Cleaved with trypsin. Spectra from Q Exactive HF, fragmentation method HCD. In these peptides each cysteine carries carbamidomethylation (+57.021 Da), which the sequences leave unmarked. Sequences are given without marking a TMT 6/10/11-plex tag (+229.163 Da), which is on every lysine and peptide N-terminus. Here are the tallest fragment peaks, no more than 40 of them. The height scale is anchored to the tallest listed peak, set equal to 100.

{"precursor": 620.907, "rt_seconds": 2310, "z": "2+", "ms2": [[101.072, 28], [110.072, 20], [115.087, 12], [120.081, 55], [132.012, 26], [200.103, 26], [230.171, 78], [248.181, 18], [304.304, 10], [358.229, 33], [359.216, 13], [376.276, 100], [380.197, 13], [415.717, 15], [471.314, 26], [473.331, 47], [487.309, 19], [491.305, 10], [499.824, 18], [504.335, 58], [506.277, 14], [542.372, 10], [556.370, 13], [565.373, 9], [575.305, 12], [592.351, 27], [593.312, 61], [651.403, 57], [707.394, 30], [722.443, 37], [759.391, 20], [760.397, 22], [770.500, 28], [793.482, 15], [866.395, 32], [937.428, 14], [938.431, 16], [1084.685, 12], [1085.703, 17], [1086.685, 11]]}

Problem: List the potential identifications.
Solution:
- QLPSIPK (confidence 90%)

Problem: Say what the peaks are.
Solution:
376.276	y1+
473.331	y2+
770.500	y5+
358.229	b1+
471.314	b2+
101.072	Imm-Q
230.171	tag ion

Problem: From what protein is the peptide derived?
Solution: AKT-interacting protein (Aktip, Q5FVH4), residues 39 to 45.

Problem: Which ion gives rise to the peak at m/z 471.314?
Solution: m/z 471.314 is b2+: the first 2 residues (QL), charge 1+.